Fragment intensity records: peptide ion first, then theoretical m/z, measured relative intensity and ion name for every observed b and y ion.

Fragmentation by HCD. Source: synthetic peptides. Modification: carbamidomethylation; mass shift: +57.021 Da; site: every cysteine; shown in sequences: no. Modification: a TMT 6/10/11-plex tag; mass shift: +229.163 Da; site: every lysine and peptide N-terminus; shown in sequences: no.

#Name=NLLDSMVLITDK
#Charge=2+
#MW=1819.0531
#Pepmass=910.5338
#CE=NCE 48
      mass          I        Ion
 1115.6332        2.0         b8
 1002.5491        8.0         b7
  903.4807       16.0         b6
  818.5185        5.0         y5
  772.4402       33.0         b5
  705.4344        6.0         y4
  685.4082       56.0         b4
  592.3503       13.0         y3
  570.3813       15.0         b3
  491.3027        7.0         y2
  459.2971        1.0       y6²⁺
  457.2972       48.0         b2
  376.2757       52.0         y1
  344.2131      100.0         b1
$$$$

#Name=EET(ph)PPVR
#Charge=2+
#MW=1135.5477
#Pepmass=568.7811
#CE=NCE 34
      mass          I        Ion
  669.2694        3.0         b3
  488.2554        5.0         b2
  468.2929      100.0         y4
  371.2401        1.0         y3
  359.2128        4.0         b1
  175.1190       12.0         y1
$$$$

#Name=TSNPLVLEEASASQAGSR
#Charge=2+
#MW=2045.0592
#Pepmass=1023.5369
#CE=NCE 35
      mass          I        Ion
 1715.8558       21.0        y17
 1628.8239       12.0        y16
 1514.7809       84.0        y15
 1441.7736        3.0        b12
 1417.7281       14.0        y14
 1370.7365        4.0        b11
 1304.6440       41.0        y13
 1283.7045       10.0        b10
 1212.6674       14.0         b9
 1205.5757       75.0        y12
 1092.4916       39.0        y11
 1083.6248       19.0         b8
  963.4490       37.0        y10
  954.5822       24.0         b7
  841.4981       65.0         b6
  834.4064       43.0         y9
  763.3693       13.0         y8
  742.4297       67.0         b5
  676.3373        8.0         y7
  629.3456       22.0         b4
  605.3002       10.0         y6
  532.2928      100.0         b3
  518.2681        6.0         y5
  418.2499       39.0         b2
  390.2096        8.0         y4
  331.2179       34.0         b1
  319.1725        6.0         y3
  175.1190       23.0         y1
$$$$

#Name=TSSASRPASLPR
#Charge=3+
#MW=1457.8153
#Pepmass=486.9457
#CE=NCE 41
      mass          I        Ion
 1128.6119        1.0        y11
 1074.5741        2.0         b9
  987.5421        2.0         b8
  663.3511       17.0         b5
  642.8591        9.0      b11²⁺
  640.3777      100.0         y6
  594.3327       11.0      b10²⁺
  576.3190       38.0         b4
  564.8096        9.0      y11²⁺
  543.3250       29.0         y5
  537.7907       30.0       b9²⁺
  521.2936        4.0      y10²⁺
  505.2820       41.0         b3
  494.2747        8.0       b8²⁺
  477.7776        2.0       y9²⁺
  472.2878       26.0         y4
  458.7561        1.0       b7²⁺
  442.2591        2.0       y8²⁺
  418.2499       13.0         b2
  410.2297       22.0       b6²⁺
  398.7430        3.0       y7²⁺
  385.2558        6.0         y3
  331.2179       15.0         b1
  320.6925        9.0       y6²⁺
  272.1717       22.0         y2
  175.1190       42.0         y1
$$$$

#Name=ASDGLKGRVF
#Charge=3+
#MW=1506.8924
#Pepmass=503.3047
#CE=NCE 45
      mass          I        Ion
 1207.6996        3.0         y9
 1005.6407        2.0         y7
  835.5352        2.0         y5
  673.3718       17.0         b5
  604.3535       13.0       y9²⁺
  560.8375        2.0       y8²⁺
  560.2878       75.0         b4
  544.3292       25.0       b7²⁺
  515.8185       36.0       b6²⁺
  503.3240       56.0       y7²⁺
  503.2663      100.0         b3
  478.2773       19.0         y4
  474.8132        2.0       y6²⁺
  421.2558       71.0         y3
  418.2712        3.0       y5²⁺
  388.2393       27.0         b2
  301.2073       42.0         b1
  265.1547       13.0         y2
  166.0863       33.0         y1
$$$$

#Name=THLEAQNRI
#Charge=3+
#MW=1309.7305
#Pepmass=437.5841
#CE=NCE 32
      mass          I        Ion
  843.4683        8.0         y7
  730.3842       45.0         y6
  601.3416       48.0         y5
  581.3608        4.0         b3
  530.3045       14.0         y4
  468.2768      100.0         b2
  402.2459        9.0         y3
  391.2239        7.0       b5²⁺
  355.7054       22.0       b4²⁺
  331.2179       14.0         b1
  291.1841       15.0       b3²⁺
  234.6420       29.0       b2²⁺
$$$$